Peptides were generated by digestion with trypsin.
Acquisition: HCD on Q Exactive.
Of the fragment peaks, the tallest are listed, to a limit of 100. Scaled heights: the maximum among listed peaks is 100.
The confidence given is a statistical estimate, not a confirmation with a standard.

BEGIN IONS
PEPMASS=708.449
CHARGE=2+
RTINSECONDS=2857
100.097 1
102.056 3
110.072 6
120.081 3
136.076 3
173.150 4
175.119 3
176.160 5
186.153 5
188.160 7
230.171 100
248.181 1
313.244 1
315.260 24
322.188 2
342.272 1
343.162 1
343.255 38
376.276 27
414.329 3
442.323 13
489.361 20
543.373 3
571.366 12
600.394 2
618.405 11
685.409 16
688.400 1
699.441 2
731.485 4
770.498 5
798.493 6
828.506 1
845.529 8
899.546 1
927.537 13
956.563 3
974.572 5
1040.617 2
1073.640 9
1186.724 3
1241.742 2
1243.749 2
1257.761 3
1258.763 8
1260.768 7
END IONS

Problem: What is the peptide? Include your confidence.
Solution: (tmt)-IVENIELK(tmt) (confident)

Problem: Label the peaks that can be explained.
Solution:
376.276,y1
489.361,y2
618.405,y3
731.485,y4
845.529,y5
974.572,y6
1073.640,y7
343.255,b1
442.323,b2
571.366,b3
685.409,b4
798.493,b5
927.537,b6
1040.617,b7
600.394,y3-H2O
828.506,y5-NH3
956.563,y6-H2O
315.260,a1
414.329,a2
543.373,a3
770.498,a5
899.546,a6
699.441,parent-H2O++
343.162,VEN internal
102.056,E immonium
230.171,tag ion